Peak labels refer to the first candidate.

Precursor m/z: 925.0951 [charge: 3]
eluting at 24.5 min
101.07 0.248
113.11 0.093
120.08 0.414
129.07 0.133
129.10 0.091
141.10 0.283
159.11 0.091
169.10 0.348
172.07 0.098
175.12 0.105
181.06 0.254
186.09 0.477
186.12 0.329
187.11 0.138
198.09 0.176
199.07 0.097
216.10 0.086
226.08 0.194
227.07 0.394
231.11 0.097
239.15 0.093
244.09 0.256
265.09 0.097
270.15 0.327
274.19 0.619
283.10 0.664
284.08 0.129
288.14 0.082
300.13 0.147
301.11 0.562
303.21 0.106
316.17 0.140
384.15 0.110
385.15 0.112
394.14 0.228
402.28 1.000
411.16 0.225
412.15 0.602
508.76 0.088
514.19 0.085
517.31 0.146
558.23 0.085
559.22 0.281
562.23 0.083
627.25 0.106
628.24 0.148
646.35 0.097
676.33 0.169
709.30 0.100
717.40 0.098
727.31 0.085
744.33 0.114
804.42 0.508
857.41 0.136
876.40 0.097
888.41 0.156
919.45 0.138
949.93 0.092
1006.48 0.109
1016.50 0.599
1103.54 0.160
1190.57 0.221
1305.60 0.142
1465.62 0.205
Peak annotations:
303.21: y2
402.28: y3
517.31: y4
646.35: y5
717.40: y6
804.42: y7
919.45: y8
1016.50: y9
508.76: y9++
1103.54: y10
1190.57: y11
1305.60: y12
1465.62: y13
876.40: y15++
949.93: y16++
1006.48: y17++
244.09: b2
301.11: b3
129.10: y1-H2O
226.08: b2-H2O
227.07: b2-NH3
283.10: b3-H2O
411.16: b4-H2O
412.15: b4-NH3
558.23: b5-H2O
559.22: b5-NH3
744.33: b7-H2O
857.41: b8-H2O
101.07: a1
216.10: a2
159.11: int SV-CO
169.10: int SV-H2O
186.09: int GQ
187.11: int SV
562.23: int TK[+57.0215]C[+57.0215]D
120.08: immonium F
Top hit: QDGQFSVLFTK[+57.0215]C[+57.0215]DSSPDSAEDVRK (medium)

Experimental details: The origin of the sample is Homo sapiens. Enzymatic digestion was performed using trypsin. Spectra were recorded on Q Exactive using HCD fragmentation.